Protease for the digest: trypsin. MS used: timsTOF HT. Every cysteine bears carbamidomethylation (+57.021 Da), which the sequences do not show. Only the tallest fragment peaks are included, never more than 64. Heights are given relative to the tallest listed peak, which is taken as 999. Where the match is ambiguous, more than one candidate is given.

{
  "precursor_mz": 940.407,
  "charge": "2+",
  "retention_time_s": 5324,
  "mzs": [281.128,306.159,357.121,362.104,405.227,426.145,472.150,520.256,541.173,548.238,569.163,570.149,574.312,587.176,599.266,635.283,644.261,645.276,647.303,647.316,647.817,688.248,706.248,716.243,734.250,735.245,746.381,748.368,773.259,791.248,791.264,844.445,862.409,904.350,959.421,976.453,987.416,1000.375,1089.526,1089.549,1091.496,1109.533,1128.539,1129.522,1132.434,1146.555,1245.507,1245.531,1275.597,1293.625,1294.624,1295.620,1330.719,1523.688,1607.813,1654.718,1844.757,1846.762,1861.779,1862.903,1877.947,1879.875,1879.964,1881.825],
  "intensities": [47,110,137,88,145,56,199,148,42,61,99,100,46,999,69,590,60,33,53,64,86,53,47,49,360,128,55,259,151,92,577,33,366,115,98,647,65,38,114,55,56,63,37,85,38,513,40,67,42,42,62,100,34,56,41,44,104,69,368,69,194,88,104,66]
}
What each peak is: 306.159 y2+ +MR | 405.227 y3+ +V | 520.256 y4+ +D | 635.283 y5+ +D | 748.368 y6+ +I | 862.409 y7+ +N | 976.453 y8+ +N | 1089.526 y9+ +L | 1146.555 y10+ +G | 1293.625 y11+ +F | 647.316 y11++ | 1523.688 y13+ +DD | 1654.718 y14+ +M | 357.121 b3+ +[-17.0265]-QNM | 472.150 b4+ +D | 587.176 b5+ +D | 734.250 b6+ +F | 791.264 b7+ +G | 904.350 b8+ +L | 1132.434 b10+ +NN | 1245.531 b11+ +I | 959.421 y8-NH3+ | 1128.539 y10-H2O+ | 1129.522 y10-NH3+ | 569.163 b5-H2O+ | 570.149 b5-NH3+ | 716.243 b6-H2O+ | 773.259 b7-H2O+ | 1000.375 b9-H2O+ | 706.248 a6+ | 362.104 int(MDD) | 647.817 y11++ 13C | 1294.624 y11+ 13C
Best hit: [-17.0265]-QNMDDFGLNNIDDVMR
Assignment confidence: 99%
PTMs: cyclisation to pyroglutamate on the N-terminus
Elemental formula: C77H118N22O29S2
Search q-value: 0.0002
Measured neutral mass: 1878.799 Da
Order not fixed by the main ion series: Q1-N2, M15-R16